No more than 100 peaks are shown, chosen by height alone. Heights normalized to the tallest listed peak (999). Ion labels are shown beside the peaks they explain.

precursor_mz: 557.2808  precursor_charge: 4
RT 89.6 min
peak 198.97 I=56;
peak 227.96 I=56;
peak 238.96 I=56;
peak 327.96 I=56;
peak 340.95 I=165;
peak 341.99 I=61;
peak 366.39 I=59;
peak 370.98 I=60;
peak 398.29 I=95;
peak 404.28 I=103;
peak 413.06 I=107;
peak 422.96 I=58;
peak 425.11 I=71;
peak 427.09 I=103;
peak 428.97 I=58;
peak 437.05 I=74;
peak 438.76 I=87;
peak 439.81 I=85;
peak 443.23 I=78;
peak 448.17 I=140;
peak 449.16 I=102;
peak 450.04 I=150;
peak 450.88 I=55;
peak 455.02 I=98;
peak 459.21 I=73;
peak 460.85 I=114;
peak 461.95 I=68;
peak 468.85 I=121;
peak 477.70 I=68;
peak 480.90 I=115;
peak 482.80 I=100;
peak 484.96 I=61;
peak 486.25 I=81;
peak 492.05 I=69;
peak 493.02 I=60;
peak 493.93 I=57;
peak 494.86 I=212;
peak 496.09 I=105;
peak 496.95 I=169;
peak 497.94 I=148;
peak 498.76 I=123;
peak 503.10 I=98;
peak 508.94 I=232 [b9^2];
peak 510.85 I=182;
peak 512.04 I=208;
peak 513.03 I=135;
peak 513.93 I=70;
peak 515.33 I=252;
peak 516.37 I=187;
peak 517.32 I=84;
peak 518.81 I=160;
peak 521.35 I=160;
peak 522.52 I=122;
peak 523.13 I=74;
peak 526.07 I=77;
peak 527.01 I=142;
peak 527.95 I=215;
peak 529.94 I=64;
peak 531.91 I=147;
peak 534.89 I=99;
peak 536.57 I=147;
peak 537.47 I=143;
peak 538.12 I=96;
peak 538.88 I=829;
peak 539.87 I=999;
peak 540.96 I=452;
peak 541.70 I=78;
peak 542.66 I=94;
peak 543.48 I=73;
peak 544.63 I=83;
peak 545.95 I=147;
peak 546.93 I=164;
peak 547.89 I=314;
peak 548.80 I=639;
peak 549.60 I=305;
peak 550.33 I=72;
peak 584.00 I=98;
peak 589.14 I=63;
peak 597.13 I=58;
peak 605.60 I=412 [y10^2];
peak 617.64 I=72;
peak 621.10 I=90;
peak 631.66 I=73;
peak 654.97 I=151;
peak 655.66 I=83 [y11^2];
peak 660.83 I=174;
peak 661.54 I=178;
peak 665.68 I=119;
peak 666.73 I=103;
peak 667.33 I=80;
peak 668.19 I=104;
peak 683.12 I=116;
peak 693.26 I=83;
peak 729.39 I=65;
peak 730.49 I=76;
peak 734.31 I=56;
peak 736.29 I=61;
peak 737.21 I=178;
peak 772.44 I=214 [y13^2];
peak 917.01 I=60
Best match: NLEQVVSM(ox)VLNSFQDPHPR
Confidence: 95%
Molecular formula: C96H152N28O31S | Calculated mass: 2225.0899 Da | Mass error: +1.9 ppm | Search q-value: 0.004 | Observed mass: 2225.094 Da | Stretches of unproven order: N1-V6, S7-M8, L10-R19

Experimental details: Digestion of the proteins employed trypsin. These are CID spectra. The fragment scans are low resolution (about ±0.5 m/z).